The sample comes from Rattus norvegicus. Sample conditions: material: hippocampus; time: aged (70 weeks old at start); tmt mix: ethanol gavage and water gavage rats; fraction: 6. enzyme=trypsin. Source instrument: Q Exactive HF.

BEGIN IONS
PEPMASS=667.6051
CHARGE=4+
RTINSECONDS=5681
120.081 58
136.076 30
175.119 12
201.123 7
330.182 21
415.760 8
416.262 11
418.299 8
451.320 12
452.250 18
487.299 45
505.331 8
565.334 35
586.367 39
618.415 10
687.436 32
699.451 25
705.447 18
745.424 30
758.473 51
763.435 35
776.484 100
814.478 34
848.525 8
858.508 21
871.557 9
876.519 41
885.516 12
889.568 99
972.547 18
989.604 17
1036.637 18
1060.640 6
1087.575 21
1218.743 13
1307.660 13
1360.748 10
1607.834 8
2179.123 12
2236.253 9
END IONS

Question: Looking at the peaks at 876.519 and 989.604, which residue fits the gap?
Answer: Taking the difference yields 113.085, in agreement with leucine or isoleucine (L/I), residue mass 113.084.

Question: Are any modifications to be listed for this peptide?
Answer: Yes. Modification entry: a TMTpro tag on the N-terminus and oxidation on M1.

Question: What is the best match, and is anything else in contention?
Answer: (tmtpro)-M(ox)LPTIIADNAGYDSADLVAQLR
Reliability: confident, 99%
Close rivals: none

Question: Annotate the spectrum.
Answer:
487.30 y_4
876.52 b_5
586.37 y_5
763.44 b_4
565.33 b_2
814.48 y_7
745.42 b_4-H2O
136.08 imm. Y
699.45 y_6
858.51 b_5-H2O
1087.58 y_10
972.55 y_9
452.25 b_1
989.60 b_6
1307.66 y_12
885.52 y_8
175.12 y_1
416.26 y_3
1360.75 b_10
848.53 a_5
1060.64 b_7